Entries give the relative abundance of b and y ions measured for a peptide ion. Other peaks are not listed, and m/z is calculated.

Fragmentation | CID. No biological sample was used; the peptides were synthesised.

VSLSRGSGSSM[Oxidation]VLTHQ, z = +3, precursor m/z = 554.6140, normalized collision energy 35
[
187.108 7 = b2
193.095 1 = y3++
249.637 2 = y4++
272.166 1 = b5++
284.135 9 = y2
299.171 2 = y5++
300.192 1 = b3
344.193 2 = b7++
372.689 11 = y6++
372.704 11 = b8++
385.183 33 = y3
387.224 2 = b4
416.205 11 = y7++
416.220 11 = b9++
459.721 5 = y8++
459.736 5 = b10++
488.232 5 = y9++
498.267 50 = y4
533.253 65 = b11++
543.325 52 = b5
560.259 2 = y11++
582.788 31 = b12++
597.336 34 = y5
600.346 1 = b6
638.309 4 = y12++
639.330 19 = b13++
681.825 33 = y13++
687.378 5 = b7
689.853 7 = b14++
738.367 100 = y14++
744.371 18 = y6
744.400 18 = b8
758.383 34 = b15++
781.883 56 = y15++
831.403 11 = y7
831.432 11 = b9
918.435 7 = y8
918.464 7 = b10
975.456 1 = y9
1065.499 2 = b11
1119.510 1 = y11
1164.568 1 = b12
1277.652 1 = b13
1378.699 1 = b14
]

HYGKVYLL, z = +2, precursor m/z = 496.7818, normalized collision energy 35
[
132.102 1 = y1
245.186 11 = y2
293.161 1 = b5++
301.130 48 = b2
318.210 1 = y5++
358.151 1 = b3
374.692 10 = b6++
428.252 1 = y7++
431.235 100 = b7++
486.246 8 = b4
507.318 1 = y4
585.314 13 = b5
635.413 2 = y5
692.434 54 = y6
748.378 19 = b6
855.497 33 = y7
861.462 5 = b7
]

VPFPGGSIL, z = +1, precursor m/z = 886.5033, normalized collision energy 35
[
332.218 1 = y3
344.197 1 = b3
389.239 1 = y4
441.250 1 = b4
446.261 2 = y5
498.271 2 = b5
543.314 100 = y6
555.293 4 = b6
642.325 7 = b7
690.382 32 = y7
755.409 30 = b8
787.435 15 = y8
]

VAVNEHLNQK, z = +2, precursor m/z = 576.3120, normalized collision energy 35
[
171.113 3 = b2
270.181 6 = b3
275.171 3 = y2
325.666 1 = b6++
384.224 5 = b4
389.214 29 = y3
439.230 3 = b8++
441.725 18 = y7++
491.259 100 = y8++
502.298 23 = y4
503.259 11 = b9++
513.267 9 = b5
526.778 49 = y9++
639.357 32 = y5
650.326 20 = b6
763.410 32 = b7
768.400 18 = y6
877.453 13 = b8
882.443 40 = y7
981.511 14 = y8
1005.511 15 = b9
1052.548 1 = y9
]

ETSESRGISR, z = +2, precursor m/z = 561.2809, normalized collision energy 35
[
175.119 9 = y1
231.098 1 = b2
262.151 9 = y2
294.682 1 = y5++
318.130 2 = b3
338.198 45 = y6++
374.167 3 = b7++
375.235 9 = y3
402.720 1 = y7++
430.709 6 = b8++
432.257 23 = y4
446.236 9 = y8++
447.172 3 = b4
474.225 6 = b9++
496.760 100 = y9++
534.204 18 = b5
588.358 4 = y5
675.390 4 = y6
690.305 12 = b6
747.327 4 = b7
804.432 1 = y7
860.411 5 = b8
891.464 1 = y8
947.443 19 = b9
992.512 1 = y9
]

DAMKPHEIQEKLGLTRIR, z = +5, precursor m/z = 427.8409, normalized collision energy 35
[
148.773 1 = y3+++
175.119 2 = y1
182.455 1 = y4+++
187.071 6 = b2
220.150 1 = y5+++
222.656 1 = y3++
227.444 1 = b6+++
239.157 1 = y6+++
270.459 1 = b7+++
272.133 1 = b5++
273.180 1 = y4++
276.852 3 = y7+++
288.203 1 = y2
308.153 1 = b8+++
318.112 1 = b3
319.550 2 = y8+++
329.722 1 = y5++
340.663 2 = b6++
358.232 14 = y6++
405.184 43 = b7++
405.251 43 = y10+++
414.774 20 = y7++
436.552 1 = b11+++
442.945 9 = y11+++
444.304 1 = y3
446.207 1 = b4
474.247 2 = b12+++
478.822 3 = y8++
493.254 2 = b13+++
525.755 2 = b9++
531.646 6 = y13+++
543.260 4 = b5
543.343 4 = y9++
545.352 1 = y4
563.997 100 = y14+++
564.631 100 = b15+++
590.277 3 = b10++
606.695 3 = y15+++
607.372 7 = y10++
616.665 1 = b16+++
650.375 1 = y16+++
654.324 1 = b11++
654.359 1 = b17+++
658.436 1 = y5
663.914 2 = y11++
680.318 1 = b6
710.866 1 = b12++
715.457 1 = y6
728.436 6 = y12++
739.377 1 = b13++
796.965 1 = y13++
809.361 1 = b7
828.541 1 = y7
845.492 1 = y14++
846.443 1 = b15++
922.445 1 = b8
924.493 1 = b16++
956.636 1 = y8
1050.504 1 = b9
1179.546 1 = b10
]

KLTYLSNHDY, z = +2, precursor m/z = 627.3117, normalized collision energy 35
[
182.081 1 = y1
242.186 5 = b2
297.108 5 = y2
310.194 1 = b5++
318.125 1 = y5++
343.234 3 = b3
374.667 1 = y6++
434.167 7 = y3
479.261 12 = b8++
506.297 5 = b4
506.722 5 = y8++
536.775 100 = b9++
548.210 4 = y4
563.264 1 = y9++
619.381 7 = b5
635.242 13 = y5
706.413 3 = b6
748.326 14 = y6
820.456 7 = b7
911.389 14 = y7
957.515 14 = b8
1012.437 34 = y8
1072.542 1 = b9
1125.521 20 = y9
]

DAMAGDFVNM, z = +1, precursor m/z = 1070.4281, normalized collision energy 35
[
318.112 1 = b3
363.170 1 = y3
389.149 2 = b4
446.170 4 = b5
510.238 5 = y4
561.197 9 = b6
625.265 2 = y5
682.286 6 = y6
708.266 36 = b7
753.324 18 = y7
807.334 100 = b8
884.364 19 = y8
921.377 35 = b9
955.401 1 = y9
]

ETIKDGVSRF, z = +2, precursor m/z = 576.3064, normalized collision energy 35
[
166.086 4 = y1
231.098 4 = b2
283.158 1 = y5++
294.155 4 = b5++
322.187 7 = y2
344.182 4 = b3
372.200 1 = b7++
404.719 33 = y7++
409.219 22 = y3
461.261 29 = y8++
472.277 8 = b4
493.767 63 = b9++
508.288 8 = y4
511.785 35 = y9++
565.309 71 = y5
587.304 9 = b5
644.325 1 = b6
680.336 100 = y6
743.393 2 = b7
808.431 39 = y7
830.425 2 = b8
921.515 6 = y8
986.527 5 = b9
1022.563 1 = y9
]

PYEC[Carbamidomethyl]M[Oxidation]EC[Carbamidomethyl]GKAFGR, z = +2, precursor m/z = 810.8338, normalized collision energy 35
[
232.140 5 = y2
261.123 14 = b2
318.185 3 = y6++
379.209 59 = y3
390.166 51 = b3
398.200 8 = y7++
450.246 71 = y4
536.239 12 = y9++
550.197 27 = b4
578.341 12 = y5
586.214 25 = b9++
616.254 28 = y10++
621.733 3 = b10++
635.362 54 = y6
680.776 25 = y11++
695.267 14 = b11++
697.232 42 = b5
723.778 10 = b12++
762.307 100 = y12++
795.393 62 = y7
826.275 12 = b6
924.436 50 = y8
986.305 11 = b7
1043.327 4 = b8
1071.471 28 = y9
1171.422 45 = b9
1231.502 67 = y10
1242.459 16 = b10
1360.544 31 = y11
1389.527 23 = b11
1446.549 8 = b12
1523.608 5 = y12
]

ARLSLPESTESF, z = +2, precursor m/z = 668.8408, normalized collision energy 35
[
228.146 2 = b2
253.118 16 = y2
319.703 1 = b6++
341.230 1 = b3
382.161 3 = y3
384.224 1 = b7++
427.740 1 = b8++
428.262 6 = b4
478.264 4 = b9++
483.209 4 = y4
541.346 100 = b5
570.241 7 = y5
586.301 70 = b11++
633.322 1 = y11++
638.398 4 = b6
699.283 1 = y6
767.441 17 = b7
796.336 82 = y7
854.473 10 = b8
909.420 5 = y8
955.521 13 = b9
996.452 1 = y9
1084.563 30 = b10
1109.536 3 = y10
1171.595 5 = b11
]

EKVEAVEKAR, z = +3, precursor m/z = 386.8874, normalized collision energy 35
[
123.582 1 = y2++
175.119 7 = y1
179.110 3 = b3++
187.629 2 = y3++
246.156 3 = y2
252.150 2 = y4++
258.145 3 = b2
279.150 1 = b5++
301.685 4 = y5++
328.684 3 = b6++
337.203 31 = y6++
357.213 7 = b3
374.251 13 = y3
393.206 3 = b7++
401.725 17 = y7++
451.259 100 = y8++
457.253 2 = b8++
486.256 4 = b4
492.772 4 = b9++
503.294 12 = y4
515.306 3 = y9++
557.293 3 = b5
602.362 2 = y5
656.361 1 = b6
673.399 1 = y6
785.404 1 = b7
901.510 1 = y8
]

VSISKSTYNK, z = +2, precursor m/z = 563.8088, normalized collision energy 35
[
187.108 7 = b2
258.163 2 = b5++
261.156 7 = y2
300.192 1 = b3
301.679 1 = b6++
306.653 1 = y5++
352.203 1 = b7++
370.701 2 = y6++
387.224 5 = b4
414.217 10 = y7++
424.219 9 = y3
433.735 1 = b8++
470.759 66 = y8++
490.756 7 = b9++
514.275 100 = y9++
515.319 1 = b5
525.267 12 = y4
602.351 5 = b6
612.299 40 = y5
703.398 5 = b7
740.394 19 = y6
827.426 95 = y7
866.462 11 = b8
940.510 21 = y8
980.505 20 = b9
1027.542 5 = y9
]

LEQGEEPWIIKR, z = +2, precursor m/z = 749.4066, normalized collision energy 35
[
243.134 4 = b2
303.214 9 = y2
371.193 4 = b3
406.761 6 = y6++
416.298 22 = y3
428.214 4 = b4
471.282 1 = y7++
529.382 11 = y4
535.803 1 = y8++
557.257 6 = b5
564.314 8 = y9++
628.343 53 = y10++
662.351 1 = b11++
686.299 12 = b6
692.865 12 = y11++
715.461 6 = y5
783.352 1 = b7
812.514 100 = y6
941.557 37 = y7
969.431 4 = b8
1070.599 10 = y8
1082.515 9 = b9
1127.621 34 = y9
1195.599 6 = b10
1255.679 8 = y10
1323.694 2 = b11
1384.722 1 = y11
]